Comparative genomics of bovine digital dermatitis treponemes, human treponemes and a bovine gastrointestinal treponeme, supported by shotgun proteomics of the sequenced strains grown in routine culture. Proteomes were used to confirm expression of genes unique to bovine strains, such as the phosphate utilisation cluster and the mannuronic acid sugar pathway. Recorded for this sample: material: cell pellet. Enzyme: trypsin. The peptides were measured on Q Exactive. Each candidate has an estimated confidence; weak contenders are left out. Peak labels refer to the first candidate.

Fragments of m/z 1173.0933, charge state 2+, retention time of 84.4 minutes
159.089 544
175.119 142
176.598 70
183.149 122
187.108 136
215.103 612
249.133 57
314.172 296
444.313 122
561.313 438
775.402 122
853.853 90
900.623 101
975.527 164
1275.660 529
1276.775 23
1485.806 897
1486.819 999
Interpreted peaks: 175.12 y1 | 561.31 y4 | 775.40 y6 | 975.53 y8 | 1275.66 y11 | 1485.81 y13 | 215.10 b2 | 314.17 b3 | 187.11 a2 | 159.09 Imm-W | 1486.82 y13 isotope
Best hit: DVVWSDGTPITAQTVVDSWLR [very likely, 90%]
Modifications: none
Elemental formula: C105H161N27O34
Mass error: +0.9 ppm
Intensity explained: 89%
Bond coverage: 8 of 20
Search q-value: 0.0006
Order taken from the database: D1-V2, W4-T8, P9-I10, T11-Q13, T14-V15, V16-D17, S18-L20